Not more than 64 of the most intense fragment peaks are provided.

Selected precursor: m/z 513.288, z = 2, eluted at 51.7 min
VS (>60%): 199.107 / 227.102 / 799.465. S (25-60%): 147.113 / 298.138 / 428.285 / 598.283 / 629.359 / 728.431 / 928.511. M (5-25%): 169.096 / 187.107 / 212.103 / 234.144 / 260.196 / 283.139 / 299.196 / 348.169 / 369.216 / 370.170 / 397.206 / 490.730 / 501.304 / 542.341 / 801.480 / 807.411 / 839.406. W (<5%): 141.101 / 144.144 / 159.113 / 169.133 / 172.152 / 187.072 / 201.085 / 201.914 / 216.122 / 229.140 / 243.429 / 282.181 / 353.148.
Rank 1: PEAVSNPALK (confidence 0.90)
PTMs: none | Elemental formula: C45H76N12O15 | Matched intensity: 83% | Backbone bonds with an ion: 7 of 9 | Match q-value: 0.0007 | Protein's organism: Bdellovibrio bacteriovorus
Identified fragments: y1 147.11, y2 260.20, y4 428.29, y6 629.36, y7 728.43, y8 799.47, y9 928.51, b2 227.10, b3 298.14, b4 397.21, b6 598.28, a2 199.11, int(PA-CO) 141.10, int(VS-CO) 159.11, int(PA) 169.10, int(VS) 187.11, int(EA) 201.09, int(NP) 212.10, int(PAL) 282.18, int(NPA) 283.14, int(SNPA) 370.17

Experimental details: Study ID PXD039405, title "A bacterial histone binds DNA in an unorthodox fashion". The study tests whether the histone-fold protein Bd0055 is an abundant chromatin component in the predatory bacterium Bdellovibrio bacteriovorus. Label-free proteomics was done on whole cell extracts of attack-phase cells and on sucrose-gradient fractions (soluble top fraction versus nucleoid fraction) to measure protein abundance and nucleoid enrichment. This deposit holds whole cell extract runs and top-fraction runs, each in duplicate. Recorded for this sample: organism: Bdellovibrio bacteriovorus; material: cells; extract: whole cell extract; method: Q Exactive, HCD, 120 min gradient. Protease used: trypsin. Fragmented using HCD.